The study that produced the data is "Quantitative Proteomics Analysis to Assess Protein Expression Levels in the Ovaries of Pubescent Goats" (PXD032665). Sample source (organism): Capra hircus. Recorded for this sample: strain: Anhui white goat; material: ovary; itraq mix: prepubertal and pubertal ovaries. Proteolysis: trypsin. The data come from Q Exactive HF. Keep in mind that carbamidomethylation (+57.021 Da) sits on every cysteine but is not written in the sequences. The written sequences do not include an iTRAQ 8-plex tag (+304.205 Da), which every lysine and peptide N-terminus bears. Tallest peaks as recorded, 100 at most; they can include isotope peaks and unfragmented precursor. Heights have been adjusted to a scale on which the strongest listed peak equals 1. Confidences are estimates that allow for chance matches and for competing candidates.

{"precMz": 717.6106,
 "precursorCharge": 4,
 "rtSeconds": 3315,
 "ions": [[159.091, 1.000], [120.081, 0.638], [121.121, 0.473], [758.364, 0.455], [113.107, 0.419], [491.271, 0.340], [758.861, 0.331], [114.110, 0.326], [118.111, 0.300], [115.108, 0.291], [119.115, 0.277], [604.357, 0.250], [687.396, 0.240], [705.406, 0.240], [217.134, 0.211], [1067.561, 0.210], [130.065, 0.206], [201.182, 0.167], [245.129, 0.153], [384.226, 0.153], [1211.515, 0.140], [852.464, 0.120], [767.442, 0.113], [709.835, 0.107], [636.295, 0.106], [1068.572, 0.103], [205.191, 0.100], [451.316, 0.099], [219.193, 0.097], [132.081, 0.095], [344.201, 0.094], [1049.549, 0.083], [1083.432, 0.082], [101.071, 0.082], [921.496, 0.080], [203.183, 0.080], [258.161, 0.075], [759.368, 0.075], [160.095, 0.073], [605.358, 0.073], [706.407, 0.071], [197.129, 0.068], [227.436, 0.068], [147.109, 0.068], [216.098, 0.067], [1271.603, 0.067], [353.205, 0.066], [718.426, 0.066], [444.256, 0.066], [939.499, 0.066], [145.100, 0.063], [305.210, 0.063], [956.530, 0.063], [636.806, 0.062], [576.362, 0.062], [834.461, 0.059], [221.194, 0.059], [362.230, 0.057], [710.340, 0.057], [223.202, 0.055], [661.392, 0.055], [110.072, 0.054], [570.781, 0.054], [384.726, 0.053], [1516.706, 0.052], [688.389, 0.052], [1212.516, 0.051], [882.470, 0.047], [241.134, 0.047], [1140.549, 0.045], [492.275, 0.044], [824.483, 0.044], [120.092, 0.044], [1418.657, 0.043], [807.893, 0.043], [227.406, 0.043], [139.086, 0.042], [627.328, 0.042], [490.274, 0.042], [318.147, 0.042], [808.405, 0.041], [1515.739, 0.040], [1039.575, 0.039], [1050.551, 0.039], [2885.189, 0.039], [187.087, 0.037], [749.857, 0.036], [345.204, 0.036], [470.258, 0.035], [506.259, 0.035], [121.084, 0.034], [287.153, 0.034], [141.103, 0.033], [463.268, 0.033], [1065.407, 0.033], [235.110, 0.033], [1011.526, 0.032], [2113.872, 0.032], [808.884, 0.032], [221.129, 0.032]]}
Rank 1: GEITFSQWVPFMEEDCRK 99%
Chemical formula: C114[13C]14H195N31[15N]2O37S2
Calculated monoisotopic mass: 2866.4243 Da
Mass error: -3.8 ppm
Bond coverage: 16 of 17
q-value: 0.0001
Measured neutral mass: 2866.413 Da
Order taken from the database: C16-R17
Annotation: y1 = 451.316, y3 = 767.442, y3 2+ = 384.226, y4 = 882.470, y5 = 1011.526, y5 2+ = 506.259, y6 = 1140.549, y6 2+ = 570.781, y7 = 1271.603, y7 2+ = 636.295, y8 = 1418.657, y8 2+ = 709.835, y9 2+ = 758.364, y10 2+ = 807.893, b1 = 362.230, b2 = 491.271, b3 = 604.357, b4 = 705.406, b5 = 852.464, b6 = 939.499, b7 = 1067.561, y9-NH3 2+ = 749.857, b4-H2O = 687.396, b5-H2O = 834.461, b6-H2O = 921.496, b7-H2O = 1049.549, a3 = 576.362, int. VP = 197.129, int. PF-CO = 217.134, int. PF = 245.129, Imm-Q = 101.071, Imm-W = 159.091, cleaved tag = 305.210, reporter = 113.107, reporter = 114.110, reporter = 115.108, reporter = 118.111, reporter = 119.115, reporter = 121.121, Imm-W 13C = 160.095, y3 2+ 13C = 384.726, b2 13C = 492.275, b3 13C = 605.358, b4 13C = 706.407, y8 2+ 13C = 710.340, y9 2+ 13C = 758.861, y9 2+ 13C2 = 759.368, b7-H2O 13C = 1050.551, b7 13C = 1068.572